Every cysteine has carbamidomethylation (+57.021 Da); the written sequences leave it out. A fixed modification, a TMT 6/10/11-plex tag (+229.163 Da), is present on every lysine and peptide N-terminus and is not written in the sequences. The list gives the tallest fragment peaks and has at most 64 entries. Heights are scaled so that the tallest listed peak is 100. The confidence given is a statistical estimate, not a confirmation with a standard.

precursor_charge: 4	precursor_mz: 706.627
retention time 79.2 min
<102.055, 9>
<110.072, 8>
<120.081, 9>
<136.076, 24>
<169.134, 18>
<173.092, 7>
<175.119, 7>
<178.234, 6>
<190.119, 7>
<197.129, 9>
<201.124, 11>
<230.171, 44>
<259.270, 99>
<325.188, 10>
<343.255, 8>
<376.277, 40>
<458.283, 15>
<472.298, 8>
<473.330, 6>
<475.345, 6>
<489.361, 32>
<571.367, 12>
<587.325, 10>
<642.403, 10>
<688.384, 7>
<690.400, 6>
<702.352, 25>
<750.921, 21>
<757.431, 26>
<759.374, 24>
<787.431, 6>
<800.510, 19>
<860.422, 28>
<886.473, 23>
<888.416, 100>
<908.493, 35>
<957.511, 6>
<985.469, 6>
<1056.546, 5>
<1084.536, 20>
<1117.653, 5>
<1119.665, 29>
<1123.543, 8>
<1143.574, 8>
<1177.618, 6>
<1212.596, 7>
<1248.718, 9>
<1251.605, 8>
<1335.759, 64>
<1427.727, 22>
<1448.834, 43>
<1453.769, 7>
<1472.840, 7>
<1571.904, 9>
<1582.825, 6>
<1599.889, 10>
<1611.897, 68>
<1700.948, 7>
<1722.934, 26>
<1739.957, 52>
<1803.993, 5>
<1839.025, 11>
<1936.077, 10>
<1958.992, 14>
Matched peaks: 102.055 immonium E | 136.076 immonium Y | 169.134 PV-CO internal | 197.129 PV internal | 201.124 IS internal | 230.171 tag ion | 325.188 PVQ internal | 343.255 b1 | 376.277 y1 | 458.283 b2 | 489.361 y2 | 587.325 b3 | 702.352 b4 | 759.374 b5 | 800.510 y5 | 860.422 a6 | 888.416 b6 | 985.469 b7 | 1056.546 a8 | 1084.536 b8 | 1119.665 y7 | 1212.596 b9 | 1248.718 y8 | 1335.759 y9 | 1448.834 y10 | 1611.897 y11 | 1722.934 y12-NH3 | 1739.957 y12 | 1839.025 y13 | 1936.077 y14
Shortlist:
1. LDEN[+0.9840]GEPVQYISEYRPVDIK	0.99
Mods: deamidation on N4
Elemental formula: C121[13C]8H201N27[15N]2O41
Monoisotopic mass: 2822.4744 Da
Share of listed intensity explained: 64%
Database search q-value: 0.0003
Organism: Bacillus subtilis

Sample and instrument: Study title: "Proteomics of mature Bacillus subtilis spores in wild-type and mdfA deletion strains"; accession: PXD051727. This one is from Bacillus subtilis PY79. The study asks how metabolic differentiation during sporulation, which depends on the mdfA (yjbA) gene, affects the proteome of mature Bacillus subtilis spores. Wild-type and mdfA deletion spores were labelled with two TMT10plex tags (129C and 130N), combined, and split into eight high-pH reversed-phase fractions. Experimental condition: strain: PY79; material: mature spores; extract: high pH reversed-phase peptide fraction; fraction: 2. Digestion enzyme: trypsin. MS/MS acquired on Orbitrap Fusion.